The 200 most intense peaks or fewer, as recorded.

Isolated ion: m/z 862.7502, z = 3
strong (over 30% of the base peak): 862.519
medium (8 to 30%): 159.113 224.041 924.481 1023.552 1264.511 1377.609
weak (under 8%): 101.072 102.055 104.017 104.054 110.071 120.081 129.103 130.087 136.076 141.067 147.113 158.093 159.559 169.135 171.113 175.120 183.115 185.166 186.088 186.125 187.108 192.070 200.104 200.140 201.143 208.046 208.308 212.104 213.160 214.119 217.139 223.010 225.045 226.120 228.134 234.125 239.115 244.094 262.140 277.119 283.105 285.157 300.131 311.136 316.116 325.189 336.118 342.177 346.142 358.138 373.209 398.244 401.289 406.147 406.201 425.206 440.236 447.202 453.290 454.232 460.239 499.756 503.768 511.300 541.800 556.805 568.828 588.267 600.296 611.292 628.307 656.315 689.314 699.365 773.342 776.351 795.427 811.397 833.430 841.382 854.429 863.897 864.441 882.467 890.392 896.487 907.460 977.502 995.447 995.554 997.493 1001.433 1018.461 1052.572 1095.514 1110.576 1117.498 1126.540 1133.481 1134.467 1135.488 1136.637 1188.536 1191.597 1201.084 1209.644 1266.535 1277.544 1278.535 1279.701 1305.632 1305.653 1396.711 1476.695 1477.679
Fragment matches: y1+ at 147.113, y2+ at 262.140, y3+ at 425.206, y4+ at 588.267, y5+ at 689.314, y6+ at 776.351, y7+ at 890.392, y8+ at 1018.461, y9+ at 1133.481, y10+ at 1264.511, y11+ at 1377.609, y12+ at 1476.695, b2+ at 187.108, b9+ at 997.493, b10+ at 1110.576, b11+ at 1209.644, y1-H2O+ at 129.103, y1-NH3+ at 130.087, y8-NH3+ at 1001.433, a2+ at 159.113, int(PNL) at 325.189, int(DQN) at 358.138, imm(Q) at 101.072, imm(E) at 102.055, imm(M) at 104.054, imm(Y) at 136.076
Candidate peptides: {"SVPNLKEDNIVIMDQNSTYYDK": "secure, 98%"}
Molecular formula: C112H176N28O40S; Monoisotopic mass: 2585.2319 Da; Bond coverage: 14 of 21; Protein: Flagellar M-ring protein (fliF, P23447); Position in protein: 202-223; Organism: Bacillus subtilis; Precursor neutral mass: 2585.229 Da; Order not shown by the fragments: S1-V2, P3-N9

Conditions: The sample derives from Bacillus subtilis subsp. subtilis str. 168. In-cell crosslinking mass spectrometry (DSSO crosslinker) and co-fractionation mass spectrometry were combined to identify protein–protein interactions in Bacillus subtilis 168. The interactions were then modelled with AlphaFold-Multimer. A whole-cell label-free proteome of untreated cells was used to estimate protein abundance. Sample conditions: strain: 168. Digestion enzyme: trypsin. Data acquired on Q Exactive.